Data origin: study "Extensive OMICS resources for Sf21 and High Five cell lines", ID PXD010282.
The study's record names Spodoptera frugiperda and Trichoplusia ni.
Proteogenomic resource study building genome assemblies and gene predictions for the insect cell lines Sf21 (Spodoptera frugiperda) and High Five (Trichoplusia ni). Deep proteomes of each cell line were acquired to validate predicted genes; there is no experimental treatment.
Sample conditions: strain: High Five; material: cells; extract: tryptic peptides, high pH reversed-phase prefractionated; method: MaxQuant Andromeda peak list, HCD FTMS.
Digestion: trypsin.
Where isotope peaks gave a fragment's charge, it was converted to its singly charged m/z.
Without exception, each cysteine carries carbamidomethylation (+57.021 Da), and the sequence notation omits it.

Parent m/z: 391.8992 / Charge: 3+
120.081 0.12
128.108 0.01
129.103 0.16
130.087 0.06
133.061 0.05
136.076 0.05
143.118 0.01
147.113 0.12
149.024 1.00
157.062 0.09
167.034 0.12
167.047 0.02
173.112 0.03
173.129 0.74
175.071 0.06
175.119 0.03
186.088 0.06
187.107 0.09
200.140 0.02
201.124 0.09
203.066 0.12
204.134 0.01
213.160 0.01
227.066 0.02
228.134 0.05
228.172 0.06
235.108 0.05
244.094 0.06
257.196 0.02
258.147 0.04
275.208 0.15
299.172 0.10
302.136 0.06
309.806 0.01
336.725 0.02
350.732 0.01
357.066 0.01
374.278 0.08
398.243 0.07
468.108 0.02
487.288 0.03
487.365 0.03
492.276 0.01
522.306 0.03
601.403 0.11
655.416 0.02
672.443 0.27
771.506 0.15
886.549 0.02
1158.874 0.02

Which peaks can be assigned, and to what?
| m/z | ion |
|---|---|
| 147.113 | y1 |
| 275.208 | y2 |
| 374.278 | y3 |
| 487.365 | y4 |
| 601.403 | y5 |
| 672.443 | y6 |
| 336.725 | y6++ |
| 771.506 | y7 |
| 487.288 | y9++ |
| 201.124 | b2 |
| 129.103 | y1-H2O |
| 130.087 | y1-NH3 |
| 257.196 | y2-H2O |
| 655.416 | y6-NH3 |
| 173.129 | a2 |
| 175.071 | internal SD-CO |
| 186.088 | internal AN |
| 200.140 | internal NI-CO |
| 203.066 | internal SD |
| 213.160 | internal IV |
| 228.134 | internal NI |
| 228.172 | internal VK |
| 299.172 | internal ANI |
| 302.136 | internal SDV |
| 398.243 | internal VANI |

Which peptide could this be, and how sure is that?
SLSDVANIVKK
Probability correct: 0.99

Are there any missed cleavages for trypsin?
Yes, 1; the enzyme did not cut after K10.

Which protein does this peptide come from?
SFRICE_001295 (SFRICE_001295, A0A2H1V996, Spodoptera frugiperda), residues 73 to 83; the same sequence is also encoded elsewhere (other genes: 2).

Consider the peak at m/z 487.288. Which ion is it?
m/z 487.288 is due to y9++, that is, the last 9 residues (SDVANIVKK), charge 2+.

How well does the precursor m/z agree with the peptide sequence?
We calculate m/z 391.8994, so the error is -0.6 ppm.